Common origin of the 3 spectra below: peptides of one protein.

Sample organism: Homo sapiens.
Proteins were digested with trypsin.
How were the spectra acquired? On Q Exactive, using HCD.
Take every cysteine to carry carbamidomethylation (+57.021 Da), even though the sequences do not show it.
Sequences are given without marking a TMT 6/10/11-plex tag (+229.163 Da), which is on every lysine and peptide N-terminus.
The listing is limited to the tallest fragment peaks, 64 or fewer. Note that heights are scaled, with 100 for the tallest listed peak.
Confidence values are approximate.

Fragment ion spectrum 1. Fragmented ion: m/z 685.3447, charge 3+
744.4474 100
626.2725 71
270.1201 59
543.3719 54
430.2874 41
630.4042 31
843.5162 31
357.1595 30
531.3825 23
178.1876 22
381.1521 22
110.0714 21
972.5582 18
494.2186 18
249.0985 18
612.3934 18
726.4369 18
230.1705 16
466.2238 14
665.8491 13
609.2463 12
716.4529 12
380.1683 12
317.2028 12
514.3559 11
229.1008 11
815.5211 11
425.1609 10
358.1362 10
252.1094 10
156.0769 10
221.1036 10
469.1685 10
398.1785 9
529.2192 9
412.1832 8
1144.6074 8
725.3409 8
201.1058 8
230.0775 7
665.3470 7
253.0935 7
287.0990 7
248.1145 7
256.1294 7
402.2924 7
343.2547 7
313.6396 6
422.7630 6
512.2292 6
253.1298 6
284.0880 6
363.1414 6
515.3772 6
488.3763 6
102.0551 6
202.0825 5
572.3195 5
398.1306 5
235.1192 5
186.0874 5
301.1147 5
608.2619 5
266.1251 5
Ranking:
#1 SLLSNVEGDNAVPMQHN - high, 99%
Assigned peaks:
- b5, 744.4474
- y5, 626.2725
- y2, 270.1201
- b3, 543.3719
- b2, 430.2874
- b4, 630.4042
- b6, 843.5162
- internal-PMQ, 357.1595
- y3-NH3, 381.1521
- H immonium, 110.0714
- b7, 972.5582
- internal-PMQH, 494.2186
- b4-H2O, 612.3934
- b5-H2O, 726.4369
- intact tag, 230.1705
- y5-NH3, 609.2463
- a5, 716.4529
- y3-H2O, 380.1683
- b1, 317.2028
- internal-PM, 229.1008
- a6, 815.5211
- internal-GDNA, 358.1362
- y2-H2O, 252.1094
- y3, 398.1785
- y4, 529.2192
- b9, 1144.6074
- y6, 725.3409
- internal-PM-CO, 201.1058
- internal-DN, 230.0775
- y2-NH3, 253.0935
- internal-GDN, 287.0990
- a2, 402.2924
- y5²⁺, 313.6396
- a3, 515.3772
- E immonium, 102.0551
- internal-SN, 202.0825
- internal-NA, 186.0874
- internal-DNA, 301.1147
- internal-QH, 266.1251

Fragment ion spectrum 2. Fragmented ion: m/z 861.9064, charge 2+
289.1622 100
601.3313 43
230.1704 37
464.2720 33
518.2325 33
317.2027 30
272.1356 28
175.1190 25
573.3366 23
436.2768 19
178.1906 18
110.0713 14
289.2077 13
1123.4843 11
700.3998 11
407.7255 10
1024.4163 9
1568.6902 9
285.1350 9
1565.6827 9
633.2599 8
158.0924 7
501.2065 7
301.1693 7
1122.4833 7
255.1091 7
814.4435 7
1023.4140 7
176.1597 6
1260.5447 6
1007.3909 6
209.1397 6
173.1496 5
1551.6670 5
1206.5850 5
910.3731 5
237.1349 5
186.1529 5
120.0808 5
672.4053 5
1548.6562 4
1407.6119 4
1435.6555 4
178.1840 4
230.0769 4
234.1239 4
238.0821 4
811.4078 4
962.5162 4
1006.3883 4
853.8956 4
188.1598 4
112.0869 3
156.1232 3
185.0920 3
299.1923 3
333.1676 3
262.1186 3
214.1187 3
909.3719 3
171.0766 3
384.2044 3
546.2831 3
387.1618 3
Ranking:
#1 SFHVNFEDNDNR - high, 99%
Assigned peaks:
- y2, 289.1622
- b3, 601.3313
- intact tag, 230.1704
- b2, 464.2720
- y4, 518.2325
- b1, 317.2027
- y2-NH3, 272.1356
- y1, 175.1190
- a3, 573.3366
- a2, 436.2768
- H immonium, 110.0713
- a1, 289.2077
- b4, 700.3998
- internal-FH, 285.1350
- y5, 633.2599
- y1-NH3, 158.0924
- y4-NH3, 501.2065
- y9, 1122.4833
- b5, 814.4435
- y8, 1023.4140
- internal-HV-CO, 209.1397
- internal-HV, 237.1349
- F immonium, 120.0808
- a4, 672.4053
- internal-DN, 230.0769
- internal-NF-CO, 234.1239
- y8-NH3, 1006.3883
- R-NH3 immonium, 112.0869
- internal-NF, 262.1186
- internal-VN, 214.1187
- y7, 909.3719
- internal-FHV, 384.2044
- y3-NH3, 387.1618

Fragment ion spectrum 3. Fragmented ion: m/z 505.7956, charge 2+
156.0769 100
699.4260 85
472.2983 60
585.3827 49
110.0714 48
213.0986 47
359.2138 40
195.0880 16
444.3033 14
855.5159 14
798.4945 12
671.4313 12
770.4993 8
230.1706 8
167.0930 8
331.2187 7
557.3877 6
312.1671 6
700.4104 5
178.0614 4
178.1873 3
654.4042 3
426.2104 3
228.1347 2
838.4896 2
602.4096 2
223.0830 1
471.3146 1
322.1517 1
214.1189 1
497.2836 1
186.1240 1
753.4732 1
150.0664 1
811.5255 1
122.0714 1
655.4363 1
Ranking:
#1 EIINVGH - high, 99%
Assigned peaks:
- y1, 156.0769
- b4, 699.4260
- b2, 472.2983
- b3, 585.3827
- H immonium, 110.0714
- y2, 213.0986
- b1, 359.2138
- y2-H2O, 195.0880
- a2, 444.3033
- b6, 855.5159
- b5, 798.4945
- a4, 671.4313
- a5, 770.4993
- intact tag, 230.1706
- a1, 331.2187
- a3, 557.3877
- y3, 312.1671
- y4, 426.2104
- internal-IN, 228.1347
- b6-NH3, 838.4896
- internal-NV, 214.1189
- parent-NH3²⁺, 497.2836
- internal-NV-CO, 186.1240

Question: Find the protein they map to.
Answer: Carbonic anhydrase 1 (CA1, P00915).

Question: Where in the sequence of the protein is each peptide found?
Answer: EIINVGH (59-65), SFHVNFEDNDNR (66-77), SLLSNVEGDNAVPMQHN (229-245).

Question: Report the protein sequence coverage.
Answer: Together they cover 36 out of 261 residues (14%).